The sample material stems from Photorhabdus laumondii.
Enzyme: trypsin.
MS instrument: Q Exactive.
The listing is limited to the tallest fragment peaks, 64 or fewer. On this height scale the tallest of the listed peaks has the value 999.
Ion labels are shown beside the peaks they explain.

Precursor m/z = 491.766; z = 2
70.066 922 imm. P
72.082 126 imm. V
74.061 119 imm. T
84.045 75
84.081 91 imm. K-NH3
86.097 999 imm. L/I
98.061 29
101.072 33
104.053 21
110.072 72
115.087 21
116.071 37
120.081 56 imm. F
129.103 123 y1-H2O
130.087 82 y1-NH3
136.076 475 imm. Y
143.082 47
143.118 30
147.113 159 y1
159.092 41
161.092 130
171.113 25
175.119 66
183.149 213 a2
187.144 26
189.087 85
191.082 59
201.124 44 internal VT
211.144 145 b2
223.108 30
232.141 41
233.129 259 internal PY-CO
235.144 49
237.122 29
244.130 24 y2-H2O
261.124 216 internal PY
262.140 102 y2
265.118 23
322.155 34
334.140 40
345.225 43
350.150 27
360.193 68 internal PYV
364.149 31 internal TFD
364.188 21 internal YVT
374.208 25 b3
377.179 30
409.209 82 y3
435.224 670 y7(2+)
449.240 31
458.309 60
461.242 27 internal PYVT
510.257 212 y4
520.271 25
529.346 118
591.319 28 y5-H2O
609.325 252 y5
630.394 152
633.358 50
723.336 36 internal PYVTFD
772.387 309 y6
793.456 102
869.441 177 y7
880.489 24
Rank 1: LPYVTFDK
Match confidence: very strong
Modifications: none
Formula: C48H71N9O13
Calculated monoisotopic mass: 981.5171 Da
Bond coverage: 7 of 7
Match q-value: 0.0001
Protein's organism: Photorhabdus laumondii
Stretches of unproven order: none